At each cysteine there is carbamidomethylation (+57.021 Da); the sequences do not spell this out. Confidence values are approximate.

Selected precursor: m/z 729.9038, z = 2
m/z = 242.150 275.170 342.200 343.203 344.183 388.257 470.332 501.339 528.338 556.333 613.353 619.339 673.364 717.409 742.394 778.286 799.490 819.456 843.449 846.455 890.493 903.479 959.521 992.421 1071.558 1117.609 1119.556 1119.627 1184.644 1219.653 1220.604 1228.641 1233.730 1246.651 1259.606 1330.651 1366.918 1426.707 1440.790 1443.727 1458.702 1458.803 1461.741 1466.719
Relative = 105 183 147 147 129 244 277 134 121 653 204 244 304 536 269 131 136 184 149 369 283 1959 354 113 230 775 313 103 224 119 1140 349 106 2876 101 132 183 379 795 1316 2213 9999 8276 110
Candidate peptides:
1. LVEK[+86.0368]GETDLIQK (high)
PTMs: hydroxyisobutyrylation on K4
Elemental formula: C64H111N15O23
Calculated monoisotopic mass: 1457.7977 Da
Precursor error: -3.2 ppm
Intensity explained: 53%
Backbone bonds with an ion: 10 of 11
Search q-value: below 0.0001
Species: Mus musculus
Fragment matches:
ion	m/z
y2	275.170
y3	388.257
y4	501.339
y6	717.409
y7	846.455
y8	903.479
y9	1117.609
y10	1246.651
y11(2+)	673.364
b3	342.200
b4	556.333
b5	613.353
b6	742.394
b7	843.449
b9	1071.558
b10	1184.644
y10-H2O	1228.641
a4	528.338
precursor	1458.803

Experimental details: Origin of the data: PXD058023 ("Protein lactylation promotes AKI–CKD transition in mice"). Biological source: Mus musculus. Recorded for this sample: material: kidney. Proteolysis was carried out with trypsin. These spectra were measured on timsTOF Pro. Fragment peaks have been charge-reduced to 1+ wherever their charge could be determined.